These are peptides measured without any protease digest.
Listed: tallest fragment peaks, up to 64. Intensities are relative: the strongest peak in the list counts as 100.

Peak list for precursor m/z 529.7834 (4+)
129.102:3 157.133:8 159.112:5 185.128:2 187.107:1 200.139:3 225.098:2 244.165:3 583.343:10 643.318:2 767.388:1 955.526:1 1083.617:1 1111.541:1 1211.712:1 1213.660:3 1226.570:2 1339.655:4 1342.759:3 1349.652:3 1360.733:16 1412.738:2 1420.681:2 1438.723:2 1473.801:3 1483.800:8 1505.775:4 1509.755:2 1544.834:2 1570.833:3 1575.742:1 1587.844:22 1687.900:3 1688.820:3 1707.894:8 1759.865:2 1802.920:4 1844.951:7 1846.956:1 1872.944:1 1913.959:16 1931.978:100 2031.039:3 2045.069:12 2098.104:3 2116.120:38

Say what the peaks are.
244.165: y2 +PK
583.343: y5 +PEL
955.526: y8 +MQL
1083.617: y9 +K
1211.712: y10 +K
1342.759: y11 +M
1473.801: y12 +M
1544.834: y13 +A
1707.894: y14 +Y
1844.951: y15 +H
1931.978: y16 +S
2045.069: y17 +I
185.128: b2 +AI
643.318: b6
1420.681: b12
767.388: b13++ +L
1759.865: b15 +PE
1872.944: b16 +L
129.102: y1-H2O
1913.959: y16-H2O
157.133: a2
225.098: internal SH

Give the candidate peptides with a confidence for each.
AISHYAMMKKMQLPELPK 99%

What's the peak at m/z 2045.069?
The ion y17 gives the peak at m/z 2045.069; it corresponds to the last 17 residues (ISHYAMMKKMQLPELPK), charge 1+.

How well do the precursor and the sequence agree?
Calculated m/z: 529.7834; error: +0.1 ppm.

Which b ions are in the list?
b2, b6, b12, b13, b15 and b16.